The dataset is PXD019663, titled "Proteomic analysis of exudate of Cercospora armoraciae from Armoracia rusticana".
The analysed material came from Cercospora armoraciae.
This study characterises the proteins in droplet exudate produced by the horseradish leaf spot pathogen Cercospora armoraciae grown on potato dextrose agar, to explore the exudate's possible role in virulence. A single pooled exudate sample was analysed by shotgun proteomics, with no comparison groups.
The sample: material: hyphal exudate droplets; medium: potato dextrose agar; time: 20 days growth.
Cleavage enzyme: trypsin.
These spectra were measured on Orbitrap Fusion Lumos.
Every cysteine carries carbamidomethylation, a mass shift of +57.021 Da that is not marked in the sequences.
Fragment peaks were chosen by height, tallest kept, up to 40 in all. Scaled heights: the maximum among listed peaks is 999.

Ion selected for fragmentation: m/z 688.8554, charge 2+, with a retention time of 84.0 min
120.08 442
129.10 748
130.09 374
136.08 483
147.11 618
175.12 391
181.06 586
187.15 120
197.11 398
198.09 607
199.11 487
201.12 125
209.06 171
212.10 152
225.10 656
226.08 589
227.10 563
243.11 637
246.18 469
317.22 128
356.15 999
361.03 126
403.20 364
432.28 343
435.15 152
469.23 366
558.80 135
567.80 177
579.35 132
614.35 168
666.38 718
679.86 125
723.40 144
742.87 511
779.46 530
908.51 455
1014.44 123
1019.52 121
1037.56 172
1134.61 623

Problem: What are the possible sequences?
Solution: QNPEEISFSVVK
Probability correct: 99%
Alternative assignments: none in contention

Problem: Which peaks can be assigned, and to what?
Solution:
* 120.08 = immonium F
* 130.09 = y1-NH3+
* 147.11 = y1+
* 199.11 = internal PE-CO
* 201.12 = internal IS
* 212.10 = internal NP
* 225.10 = b2-H2O+
* 226.08 = b2-NH3+
* 227.10 = internal PE
* 243.11 = b2+
* 246.18 = y2+
* 356.15 = internal PEE
* 432.28 = y4+
* 469.23 = internal PEEI
* 558.80 = y10-H2O++
* 567.80 = y10++
* 579.35 = y5+
* 666.38 = y6+
* 679.86 = parent-H2O++
* 779.46 = y7+
* 908.51 = y8+
* 1037.56 = y9+
* 1134.61 = y10+

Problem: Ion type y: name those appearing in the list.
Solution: y1, y2, y4, y5, y6, y7, y8, y9 and y10.

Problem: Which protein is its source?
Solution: Probable glucan endo-1,3-beta-glucosidase eglC (CB0940_09944, A0A2G5HG26, Cercospora beticola), residues 287 to 298.

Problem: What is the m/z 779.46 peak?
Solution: m/z 779.46 is due to y7+, that is, the last 7 residues (ISFSVVK), charge 1+.